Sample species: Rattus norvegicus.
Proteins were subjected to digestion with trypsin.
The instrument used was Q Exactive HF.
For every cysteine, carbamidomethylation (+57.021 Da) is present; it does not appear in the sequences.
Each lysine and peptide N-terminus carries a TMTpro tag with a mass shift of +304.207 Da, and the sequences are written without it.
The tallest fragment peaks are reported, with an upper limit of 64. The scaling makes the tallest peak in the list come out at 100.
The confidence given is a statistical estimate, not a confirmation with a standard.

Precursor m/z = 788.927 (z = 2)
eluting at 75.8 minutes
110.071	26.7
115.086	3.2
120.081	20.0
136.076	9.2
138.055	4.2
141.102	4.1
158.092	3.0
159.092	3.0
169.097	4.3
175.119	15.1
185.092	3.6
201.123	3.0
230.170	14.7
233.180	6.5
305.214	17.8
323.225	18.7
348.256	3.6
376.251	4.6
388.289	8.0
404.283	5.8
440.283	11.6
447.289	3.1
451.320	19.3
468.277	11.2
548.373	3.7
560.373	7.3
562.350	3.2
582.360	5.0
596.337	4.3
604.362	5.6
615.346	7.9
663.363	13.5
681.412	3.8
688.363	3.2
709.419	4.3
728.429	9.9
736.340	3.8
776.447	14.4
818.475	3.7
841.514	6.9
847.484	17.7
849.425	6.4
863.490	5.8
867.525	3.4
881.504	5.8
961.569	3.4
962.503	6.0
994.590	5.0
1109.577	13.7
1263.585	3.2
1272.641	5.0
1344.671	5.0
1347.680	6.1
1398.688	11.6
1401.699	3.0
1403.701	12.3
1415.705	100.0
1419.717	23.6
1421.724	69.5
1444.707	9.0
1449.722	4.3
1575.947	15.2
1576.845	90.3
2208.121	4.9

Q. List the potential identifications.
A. YFILNSSCLR, probability 0.99

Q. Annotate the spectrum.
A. 120.081 [F immonium], 136.076 [Y immonium], 158.092 [y1-NH3], 175.119 [y1], 305.214 [tag ion], 440.283 [a1], 468.277 [b1], 615.346 [b2], 728.429 [b3], 736.340 [y6], 841.514 [b4], 849.425 [y7], 962.503 [y8], 1109.577 [y9], 1576.845 [prec]
Probable co-eluting peptide: GYALTAIMK (2+, m/z 788.47): 451.320 [y1], 582.360 [y2], 596.337 [b3], 709.419 [b4], 867.525 [y5], 881.504 [b6], 994.590 [b7]